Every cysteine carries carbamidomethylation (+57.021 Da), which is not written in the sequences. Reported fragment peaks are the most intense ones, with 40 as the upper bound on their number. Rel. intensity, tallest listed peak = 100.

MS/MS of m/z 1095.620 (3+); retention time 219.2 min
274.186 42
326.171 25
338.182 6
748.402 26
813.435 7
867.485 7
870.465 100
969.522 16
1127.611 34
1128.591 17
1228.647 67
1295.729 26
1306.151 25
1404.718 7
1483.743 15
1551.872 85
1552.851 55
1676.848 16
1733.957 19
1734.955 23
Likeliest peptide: ADKKAQLVIEGAAPVELPILTGTVGPDVIDVR, 90%
Modifications: none
Molecular formula: C147H250N38O46
Explained intensity: 73%
Bond coverage: 8 of 31
Order not fixed by the main ion series: A1-A13, P14-L17, P18-L20, G22-T23, P26-D30, V31-R32
Assignments:
y2	274.186
PVE internal	326.171
y7	813.435
b17++	867.485
y8	870.465
y9	969.522
y11	1127.611
y12	1228.647
b13	1295.729
y15	1551.872
b17	1733.957
b17 isotope	1734.955

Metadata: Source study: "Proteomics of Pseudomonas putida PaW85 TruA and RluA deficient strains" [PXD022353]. The origin of the sample is Pseudomonas putida KT2440. Cleavage enzyme: trypsin. Analysis was carried out on LTQ Orbitrap XL.